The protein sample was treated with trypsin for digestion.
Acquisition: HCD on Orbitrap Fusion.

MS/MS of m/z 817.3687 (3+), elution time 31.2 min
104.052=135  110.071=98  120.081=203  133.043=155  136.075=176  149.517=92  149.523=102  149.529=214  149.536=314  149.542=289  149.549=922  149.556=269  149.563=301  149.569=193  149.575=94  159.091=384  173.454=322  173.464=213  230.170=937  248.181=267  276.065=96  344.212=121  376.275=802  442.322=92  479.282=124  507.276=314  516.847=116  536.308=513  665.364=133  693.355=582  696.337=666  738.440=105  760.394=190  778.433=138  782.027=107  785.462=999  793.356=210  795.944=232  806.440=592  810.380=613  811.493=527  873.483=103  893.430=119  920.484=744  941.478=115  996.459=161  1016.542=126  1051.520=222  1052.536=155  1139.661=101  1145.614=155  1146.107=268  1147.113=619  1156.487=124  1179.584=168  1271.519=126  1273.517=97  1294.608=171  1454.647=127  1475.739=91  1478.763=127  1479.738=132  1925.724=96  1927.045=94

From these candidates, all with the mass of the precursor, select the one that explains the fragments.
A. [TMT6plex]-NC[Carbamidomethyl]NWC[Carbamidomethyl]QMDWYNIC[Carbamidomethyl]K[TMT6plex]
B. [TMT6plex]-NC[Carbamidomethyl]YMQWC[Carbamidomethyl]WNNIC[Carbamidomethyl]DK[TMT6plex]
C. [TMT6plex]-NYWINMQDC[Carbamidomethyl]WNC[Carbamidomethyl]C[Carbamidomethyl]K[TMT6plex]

It is C, [TMT6plex]-NYWINMQDC[Carbamidomethyl]WNC[Carbamidomethyl]C[Carbamidomethyl]K[TMT6plex].

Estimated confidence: secure
Fragment ions: {"immonium M": 104.05, "immonium C(cam)": 133.04, "immonium Y": 136.08, "immonium W": 159.09, "whole tag": 230.17, "internal DC[Carbamidomethyl]": 276.07, "b1": 344.21, "y1": 376.28, "a2": 479.28, "b2": 507.28, "y2": 536.31, "a3": 665.36, "b3": 693.36, "y3": 696.34, "y4-NH3": 793.36, "b4": 806.44, "y4": 810.38, "b5": 920.48, "y5": 996.46, "b6": 1051.52, "y6": 1156.49, "b7": 1179.58, "y7": 1271.52, "b8": 1294.61, "b9": 1454.65}